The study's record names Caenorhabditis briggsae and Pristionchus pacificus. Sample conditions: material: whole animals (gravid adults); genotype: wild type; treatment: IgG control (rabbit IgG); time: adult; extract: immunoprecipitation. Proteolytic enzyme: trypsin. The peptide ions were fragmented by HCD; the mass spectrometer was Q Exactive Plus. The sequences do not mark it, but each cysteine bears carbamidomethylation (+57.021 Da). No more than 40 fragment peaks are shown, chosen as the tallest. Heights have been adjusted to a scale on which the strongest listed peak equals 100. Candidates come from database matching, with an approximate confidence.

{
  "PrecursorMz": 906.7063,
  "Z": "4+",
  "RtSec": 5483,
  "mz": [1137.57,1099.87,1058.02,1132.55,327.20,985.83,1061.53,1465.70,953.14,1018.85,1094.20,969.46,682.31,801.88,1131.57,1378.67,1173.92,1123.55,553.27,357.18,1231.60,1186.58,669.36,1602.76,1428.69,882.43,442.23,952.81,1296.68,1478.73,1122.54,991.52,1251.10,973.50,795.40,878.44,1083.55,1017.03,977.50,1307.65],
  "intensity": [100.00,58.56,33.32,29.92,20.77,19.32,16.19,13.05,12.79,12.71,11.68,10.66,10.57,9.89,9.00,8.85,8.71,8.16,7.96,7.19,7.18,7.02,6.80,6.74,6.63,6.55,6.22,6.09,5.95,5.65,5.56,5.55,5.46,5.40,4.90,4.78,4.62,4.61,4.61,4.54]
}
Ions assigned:
1137.57  y29^3
1099.87  y28^3
1058.02  y18^2
327.20  b3
985.83  y25^3
1061.53  y27^3
1465.70  y12
953.14  y24^3+i
1018.85  y26^3
969.46  y8
682.31  y5
801.88  y13^2
1378.67  y11
553.27  y4
357.18  int IDQ
1231.60  y10
1186.58  y20^2
669.36  b6
1602.76  y13
1428.69  y24^2
882.43  y7
442.23  b4
952.81  y24^3
1122.54  y19^2
1251.10  y21^2
795.40  y6
1307.65  y22^2
What it could be:
#1 NVIDQVVNQLEKEPSTQVHSFVYSSLEQYSR (0.99)
Mods: none
Elemental formula: C159H247N43O54
Calculated monoisotopic mass: 3622.7904 Da
Bond coverage: 20 of 30
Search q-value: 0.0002